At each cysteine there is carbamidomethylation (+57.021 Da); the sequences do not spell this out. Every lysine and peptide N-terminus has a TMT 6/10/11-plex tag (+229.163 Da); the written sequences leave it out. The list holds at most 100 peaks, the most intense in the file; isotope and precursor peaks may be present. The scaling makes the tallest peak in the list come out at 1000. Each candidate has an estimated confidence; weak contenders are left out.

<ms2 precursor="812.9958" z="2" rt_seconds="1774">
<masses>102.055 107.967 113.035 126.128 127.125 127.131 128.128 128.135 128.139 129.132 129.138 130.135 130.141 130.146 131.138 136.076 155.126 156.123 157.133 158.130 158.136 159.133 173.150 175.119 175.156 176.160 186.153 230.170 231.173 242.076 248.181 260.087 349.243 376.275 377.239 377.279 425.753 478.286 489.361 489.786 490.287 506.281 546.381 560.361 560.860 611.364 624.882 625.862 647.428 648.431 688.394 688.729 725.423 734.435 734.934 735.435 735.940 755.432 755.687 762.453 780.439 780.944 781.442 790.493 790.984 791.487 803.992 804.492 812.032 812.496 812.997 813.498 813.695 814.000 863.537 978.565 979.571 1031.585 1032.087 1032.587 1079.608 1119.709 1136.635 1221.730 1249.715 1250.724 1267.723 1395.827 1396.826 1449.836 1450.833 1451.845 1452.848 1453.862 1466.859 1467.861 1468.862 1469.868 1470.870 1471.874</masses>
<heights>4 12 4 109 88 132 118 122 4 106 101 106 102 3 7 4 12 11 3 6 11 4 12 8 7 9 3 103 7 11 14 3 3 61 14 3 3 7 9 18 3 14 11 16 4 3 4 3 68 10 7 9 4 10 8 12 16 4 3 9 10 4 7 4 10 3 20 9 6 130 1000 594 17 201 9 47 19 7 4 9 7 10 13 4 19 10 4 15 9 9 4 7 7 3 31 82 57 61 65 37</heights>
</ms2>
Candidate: FEKDTGIK
Confidence: 0.99
Modified residues: only the fixed ones
Formula: C66[13C]12H128N13[15N]3O20
Calculated mass: 1623.9804 Da
Precursor error: -2.1 ppm
Matched intensity: 80%
Neutral mass: 1623.977 Da
Interpreted peaks:
m/z 102.055: immonium E
m/z 126.128: tag reporter
m/z 127.125: tag reporter
m/z 127.131: tag reporter
m/z 128.128: tag reporter
m/z 128.135: tag reporter
m/z 128.139: tag reporter
m/z 129.132: tag reporter
m/z 129.138: tag reporter
m/z 130.135: tag reporter
m/z 130.141: tag reporter
m/z 130.146: tag reporter
m/z 131.138: tag reporter
m/z 230.170: cleaved tag
m/z 231.173: cleaved tag 13C
m/z 349.243: a1
m/z 376.275: y1
m/z 377.239: b1
m/z 377.279: y1 13C
m/z 478.286: a2
m/z 489.361: y2
m/z 489.786: b4++
m/z 490.287: b4++ 13C
m/z 506.281: b2
m/z 546.381: y3
m/z 560.361: y6++
m/z 560.860: y6++ 13C
m/z 624.882: y7++
m/z 647.428: y4
m/z 648.431: y4 13C
m/z 762.453: y5
m/z 803.992: parent-H2O++
m/z 804.492: parent-H2O++ 13C
m/z 812.997: parent++
m/z 813.498: parent++ 13C
m/z 814.000: parent++ 13C2
m/z 863.537: b3
m/z 978.565: b4
m/z 979.571: b4 13C
m/z 1079.608: b5
m/z 1119.709: y6
m/z 1136.635: b6
m/z 1221.730: a7
m/z 1249.715: b7
m/z 1250.724: b7 13C

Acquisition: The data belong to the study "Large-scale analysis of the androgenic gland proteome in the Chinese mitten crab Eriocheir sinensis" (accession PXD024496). Sample source (organism): Eriocheir sinensis. Androgenic glands ground in liquid nitrogen, sonicated in lysis buffer, proteins digested; peptides likely fractionated and analysed by LC-MS/MS on a Q Exactive HF. The sample: material: androgenic gland. Proteins were cut into peptides with trypsin. Spectra from Q Exactive HF, fragmentation method HCD.